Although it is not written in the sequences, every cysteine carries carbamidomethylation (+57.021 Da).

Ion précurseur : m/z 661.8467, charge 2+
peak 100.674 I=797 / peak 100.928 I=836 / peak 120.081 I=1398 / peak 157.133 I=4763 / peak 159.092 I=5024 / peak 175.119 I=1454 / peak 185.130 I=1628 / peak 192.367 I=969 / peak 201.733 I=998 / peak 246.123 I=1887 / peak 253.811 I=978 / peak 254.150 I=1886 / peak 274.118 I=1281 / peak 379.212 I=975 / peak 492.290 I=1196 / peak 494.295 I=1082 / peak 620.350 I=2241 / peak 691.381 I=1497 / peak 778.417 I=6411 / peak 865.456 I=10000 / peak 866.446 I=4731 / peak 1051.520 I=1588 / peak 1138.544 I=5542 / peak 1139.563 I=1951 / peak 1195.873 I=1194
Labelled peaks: 175.119: y1, 379.212: y3, 492.290: y4, 620.350: y6, 691.381: y7, 778.417: y8, 865.456: y9, 1051.520: y10, 1138.544: y11, 185.130: b2, 254.150: b3-18, 157.133: a2, 246.123: int(SW-28), 274.118: int(SW), 120.081: immonium F, 159.092: immonium W
Sequence: ALSWSSAGALGFR, firm, 99%
Modifications: none
Elemental formula: C60H91N17O17
Monoisotopic mass: 1321.6779 Da
Precursor error: +0.7 ppm
Cleavages seen: 9 of 12
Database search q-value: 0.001
From protein: Small ribosomal subunit protein uS11 (rpsK, A0AAP4DK52)
Neutral mass: 1321.679 Da
Peptide ends: one end was not made by the enzyme
Stretches of unproven order: A1-L2, G8-A9, G11-F12

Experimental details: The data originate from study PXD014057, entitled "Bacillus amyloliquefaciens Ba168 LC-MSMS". The biological material was derived from Bacillus amyloliquefaciens. Culture supernatant proteins precipitated with ammonium sulfate, FASP digestion with trypsin, C18 desalting; nanoLC-MS/MS on C18 (60 min gradient) with Q Exactive, positive mode, data-dependent top10 HCD. Proteolytic enzyme: trypsin. Measured on Q Exactive.